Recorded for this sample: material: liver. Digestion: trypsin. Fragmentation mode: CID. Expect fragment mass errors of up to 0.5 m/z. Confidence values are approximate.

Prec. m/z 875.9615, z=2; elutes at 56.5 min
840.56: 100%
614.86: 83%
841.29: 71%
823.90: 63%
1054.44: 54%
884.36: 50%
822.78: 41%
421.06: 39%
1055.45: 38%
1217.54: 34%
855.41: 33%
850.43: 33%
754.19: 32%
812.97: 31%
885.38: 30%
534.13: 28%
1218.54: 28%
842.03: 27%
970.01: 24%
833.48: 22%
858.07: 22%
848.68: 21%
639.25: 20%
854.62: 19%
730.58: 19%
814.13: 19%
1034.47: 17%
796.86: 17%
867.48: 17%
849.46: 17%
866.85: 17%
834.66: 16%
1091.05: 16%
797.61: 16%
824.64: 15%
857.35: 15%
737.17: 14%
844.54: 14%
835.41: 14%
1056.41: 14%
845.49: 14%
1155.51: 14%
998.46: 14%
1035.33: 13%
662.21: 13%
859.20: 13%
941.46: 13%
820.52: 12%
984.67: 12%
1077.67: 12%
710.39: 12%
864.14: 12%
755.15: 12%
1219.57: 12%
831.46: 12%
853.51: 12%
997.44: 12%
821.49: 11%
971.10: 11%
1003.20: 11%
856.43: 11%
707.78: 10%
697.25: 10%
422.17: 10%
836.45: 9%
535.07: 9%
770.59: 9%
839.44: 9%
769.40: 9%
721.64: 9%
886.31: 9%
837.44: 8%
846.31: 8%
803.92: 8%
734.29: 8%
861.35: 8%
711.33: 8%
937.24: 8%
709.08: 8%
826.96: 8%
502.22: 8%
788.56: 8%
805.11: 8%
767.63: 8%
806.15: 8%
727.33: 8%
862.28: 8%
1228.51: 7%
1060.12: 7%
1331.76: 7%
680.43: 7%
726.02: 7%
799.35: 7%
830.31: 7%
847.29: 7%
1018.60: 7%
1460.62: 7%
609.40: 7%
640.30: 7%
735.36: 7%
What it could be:
1. (cam)-YAEIYGISSAHTLLR, 60%
Observed mass: 1749.908 Da
Identified fragments:
1054.44	y10+
884.36	y8+
421.06	b3+
1055.45	y10+ M+1
1217.54	y11+
754.19	b6+
885.38	y8+ M+1
534.13	b4+
1218.54	y11+ M+1
639.25	y5+
866.85	p-H2O++
710.39	y6+
755.15	b6+ M+1
997.44	y9+
697.25	b5+
422.17	b3+ M+1
535.07	b4+ M+1
502.22	y4+
609.40	y11++
640.30	y5+ M+1